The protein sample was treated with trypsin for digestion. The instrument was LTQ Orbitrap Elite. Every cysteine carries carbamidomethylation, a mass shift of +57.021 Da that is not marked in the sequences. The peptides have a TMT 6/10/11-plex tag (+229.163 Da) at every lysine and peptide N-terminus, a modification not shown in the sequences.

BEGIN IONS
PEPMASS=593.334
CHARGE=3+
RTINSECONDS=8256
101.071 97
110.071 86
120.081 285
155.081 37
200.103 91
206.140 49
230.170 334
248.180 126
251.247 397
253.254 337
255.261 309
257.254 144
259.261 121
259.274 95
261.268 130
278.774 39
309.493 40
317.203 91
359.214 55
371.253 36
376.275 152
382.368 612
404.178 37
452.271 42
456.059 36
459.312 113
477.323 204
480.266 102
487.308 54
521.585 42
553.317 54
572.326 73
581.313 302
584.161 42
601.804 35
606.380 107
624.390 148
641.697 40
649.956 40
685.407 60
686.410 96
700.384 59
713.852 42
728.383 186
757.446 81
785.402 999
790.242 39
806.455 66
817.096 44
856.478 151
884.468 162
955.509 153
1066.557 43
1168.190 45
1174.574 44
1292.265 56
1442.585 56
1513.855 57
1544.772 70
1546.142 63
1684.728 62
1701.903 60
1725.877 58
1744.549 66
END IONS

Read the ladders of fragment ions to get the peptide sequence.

Since the precursor at m/z 593.334 has charge 3+, its neutral mass is 1776.980 Da.

Stepping through the y ions from the C-terminus, beginning from water plus a proton (19.018):
y1 376.275: +357.257 = K(+229.16)
y2 477.323: +101.048 = T
y3 624.390: +147.067 = F
Delta (MH+ - last y): 1153.60 = a stretch of undetermined residues

From the N-terminus, the b series, with one proton (1.007) as its origin:
b1 317.203: +316.196 = S with the terminal +229.16
b2 480.266: +163.063 = Y
b3 581.313: +101.047 = T
b4 728.383: +147.070 = F
b5 785.402: +57.019 = G
b6 884.468: +99.066 = V
b7 955.509: +71.041 = A

Between the cleavages of b 955.509 and y 624.390, by the precursor mass: 199.10 = a gap consistent with A + Q

From these steps alone: SYTFGVA{199.10}FTK.

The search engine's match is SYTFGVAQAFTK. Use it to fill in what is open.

199.10: QA, 199.096 by calculation
Peptide mass: 1776.982 Da (calculated).

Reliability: high, 99%
Assigned peaks: y1 376.275 | y2 477.323 | y3 624.390 | b1 317.203 | b2 480.266 | b3 581.313 | b4 728.383 | b5 785.402 | b6 884.468 | b7 955.509 | y2-H2O 459.312 | y3-H2O 606.380 | y5-NH3 806.455 | a2 452.271 | a3 553.317 | a4 700.384 | a6 856.478 | internal-AQ 200.103 | imm. Q 101.071 | imm. F 120.081 | whole tag 230.170